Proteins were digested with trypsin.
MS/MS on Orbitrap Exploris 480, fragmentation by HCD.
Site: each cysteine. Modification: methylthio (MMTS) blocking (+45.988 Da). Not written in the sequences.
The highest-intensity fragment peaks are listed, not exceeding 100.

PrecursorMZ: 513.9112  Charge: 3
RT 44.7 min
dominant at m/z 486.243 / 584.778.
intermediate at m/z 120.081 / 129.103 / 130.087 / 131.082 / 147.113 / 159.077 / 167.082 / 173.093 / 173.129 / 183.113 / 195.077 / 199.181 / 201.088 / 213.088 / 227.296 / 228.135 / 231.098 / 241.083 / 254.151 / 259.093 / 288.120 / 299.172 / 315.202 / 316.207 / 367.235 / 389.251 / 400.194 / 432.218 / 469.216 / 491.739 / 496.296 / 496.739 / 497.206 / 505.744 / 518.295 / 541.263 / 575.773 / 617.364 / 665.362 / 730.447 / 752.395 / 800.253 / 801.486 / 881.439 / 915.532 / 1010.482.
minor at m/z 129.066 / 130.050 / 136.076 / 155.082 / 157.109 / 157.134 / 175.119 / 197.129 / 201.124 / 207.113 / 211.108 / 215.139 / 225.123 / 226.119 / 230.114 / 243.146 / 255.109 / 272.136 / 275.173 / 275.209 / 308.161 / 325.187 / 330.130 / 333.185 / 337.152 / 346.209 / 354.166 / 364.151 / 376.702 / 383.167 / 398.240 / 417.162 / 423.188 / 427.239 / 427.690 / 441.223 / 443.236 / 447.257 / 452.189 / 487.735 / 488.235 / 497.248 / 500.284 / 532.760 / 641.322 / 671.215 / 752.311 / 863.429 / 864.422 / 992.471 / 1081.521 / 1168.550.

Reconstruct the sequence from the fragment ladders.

The precursor sits at m/z 513.9112 with charge 3+, so the neutral mass is 1538.712 Da.

The y series goes from the C-terminus, and its starting value is water plus a proton (19.018):
y1 147.113: +128.095 = K
y2 275.209: +128.096 = K
y3 389.251: +114.042 = N
y4 518.295: +129.044 = E
y5 665.362: +147.067 = F
y6 752.395: +87.033 = S
y7 881.439: +129.044 = E
y8 1010.482: +129.043 = E
y9 1081.521: +71.039 = A
y10 1168.550: +87.029 = S
Gap from the last y ion to MH+: 371.17 = a stretch of undetermined residues

Combined: [371.17 Da]SAEESFENKK. These steps give only the mass of each gap.

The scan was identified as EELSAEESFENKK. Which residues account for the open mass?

371.17: EEL, 371.169 by calculation
Calculated mass 1538.710 Da; observed 1538.712 Da.

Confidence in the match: firm
Marked peaks:
120.081 → imm(F)
129.103 → y1-H2O
130.087 → y1-NH3
147.113 → y1
231.098 → a2
241.083 → b2-H2O
259.093 → b2
275.209 → y2
288.120 → int. SAE
330.130 → int. AEE
333.185 → y5^2+
354.166 → b3-H2O
364.151 → int. ESF
376.702 → y6^2+
389.251 → y3
417.162 → int. SAEE
432.218 → y7-H2O^2+
441.223 → y7^2+
496.739 → y8-H2O^2+
500.284 → y4-H2O
505.744 → y8^2+
518.295 → y4
541.263 → y9^2+
575.773 → y10-H2O^2+
584.778 → y10^2+
641.322 → y11^2+
665.362 → y5
752.395 → y6
863.429 → y7-H2O
881.439 → y7
992.471 → y8-H2O
1010.482 → y8
1081.521 → y9
1168.550 → y10